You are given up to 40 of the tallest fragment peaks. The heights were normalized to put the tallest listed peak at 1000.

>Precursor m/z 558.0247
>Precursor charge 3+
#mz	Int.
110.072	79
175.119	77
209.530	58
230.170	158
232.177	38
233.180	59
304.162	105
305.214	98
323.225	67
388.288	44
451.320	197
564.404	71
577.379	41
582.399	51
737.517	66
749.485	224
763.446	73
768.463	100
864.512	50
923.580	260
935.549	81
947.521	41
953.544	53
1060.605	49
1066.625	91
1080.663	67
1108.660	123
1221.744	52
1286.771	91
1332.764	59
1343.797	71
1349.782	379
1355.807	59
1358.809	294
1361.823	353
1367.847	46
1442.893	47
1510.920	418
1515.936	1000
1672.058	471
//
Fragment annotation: precursor (1672.058), b_3 (923.580), y_5 (749.485), y_1 (451.320), b_6 (1108.660), intact tag (305.214), y_7 (935.549), y_2 (564.404), a_6 (1080.663), b_1 (737.517), b_7 (1221.744), y_6 (864.512)
Interpretation: (+304.21)-K(+304.21)ADGGAIK(+304.21), probability 0.99
Formula: C56[13C]21H133N13[15N]6O20 | Matched intensity: 31% | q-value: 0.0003 | Protein's organism: Python bivittatus | Observed mass: 1671.052 Da | Stretches of unproven order: G4-A6

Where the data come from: Material from Python bivittatus was analysed. The sample: material: heart ventricle tissue; mixed: pooled feeding timepoints (TMT multiplex). enzyme=trypsin. These spectra were measured on Q Exactive HF-X. Processing: isotope clusters collapsed and converted to charge 1; other peaks left as measured.